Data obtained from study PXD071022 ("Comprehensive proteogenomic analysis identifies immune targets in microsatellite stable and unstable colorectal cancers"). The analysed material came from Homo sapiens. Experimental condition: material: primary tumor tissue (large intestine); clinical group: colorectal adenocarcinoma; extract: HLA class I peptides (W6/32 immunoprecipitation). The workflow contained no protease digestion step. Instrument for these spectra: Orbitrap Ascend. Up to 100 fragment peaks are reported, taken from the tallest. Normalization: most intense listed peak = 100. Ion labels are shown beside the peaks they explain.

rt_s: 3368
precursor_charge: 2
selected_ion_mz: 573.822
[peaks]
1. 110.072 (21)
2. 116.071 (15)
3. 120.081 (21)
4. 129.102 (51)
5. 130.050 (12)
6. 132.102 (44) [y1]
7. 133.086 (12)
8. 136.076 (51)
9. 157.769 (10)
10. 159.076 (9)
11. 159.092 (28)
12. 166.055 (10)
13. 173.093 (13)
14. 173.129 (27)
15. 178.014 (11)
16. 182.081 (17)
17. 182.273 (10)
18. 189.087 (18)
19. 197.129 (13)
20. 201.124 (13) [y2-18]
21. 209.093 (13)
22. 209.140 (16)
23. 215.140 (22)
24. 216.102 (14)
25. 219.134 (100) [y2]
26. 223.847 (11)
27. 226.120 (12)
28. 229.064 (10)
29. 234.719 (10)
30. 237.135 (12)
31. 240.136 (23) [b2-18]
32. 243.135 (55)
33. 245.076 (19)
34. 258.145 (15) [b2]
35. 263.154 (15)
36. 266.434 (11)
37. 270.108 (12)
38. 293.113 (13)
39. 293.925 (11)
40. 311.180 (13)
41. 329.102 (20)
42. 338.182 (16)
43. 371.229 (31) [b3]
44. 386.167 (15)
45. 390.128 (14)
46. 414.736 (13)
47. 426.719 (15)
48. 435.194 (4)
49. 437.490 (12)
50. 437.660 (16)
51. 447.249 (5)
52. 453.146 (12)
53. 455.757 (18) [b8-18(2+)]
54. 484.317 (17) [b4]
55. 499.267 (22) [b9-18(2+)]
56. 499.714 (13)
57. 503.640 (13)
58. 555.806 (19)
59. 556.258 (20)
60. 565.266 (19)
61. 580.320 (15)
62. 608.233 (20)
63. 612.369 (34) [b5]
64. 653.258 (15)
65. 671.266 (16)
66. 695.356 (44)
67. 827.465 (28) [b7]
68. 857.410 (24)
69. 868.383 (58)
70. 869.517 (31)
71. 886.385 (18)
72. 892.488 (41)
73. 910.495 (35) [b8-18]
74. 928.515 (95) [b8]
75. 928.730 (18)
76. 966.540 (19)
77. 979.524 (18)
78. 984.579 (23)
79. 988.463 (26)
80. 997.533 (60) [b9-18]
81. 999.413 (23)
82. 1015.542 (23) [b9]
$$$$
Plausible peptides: {"KEILQNTTSL": "confident, 99%"}
Mods: none
Elemental formula: C49H87N13O18
Bond coverage: 7 of 9
Source protein: Small subunit processome component 20 homolog (UTP20, O75691)
Position in protein: 1985-1994
Precursor neutral mass: 1145.629 Da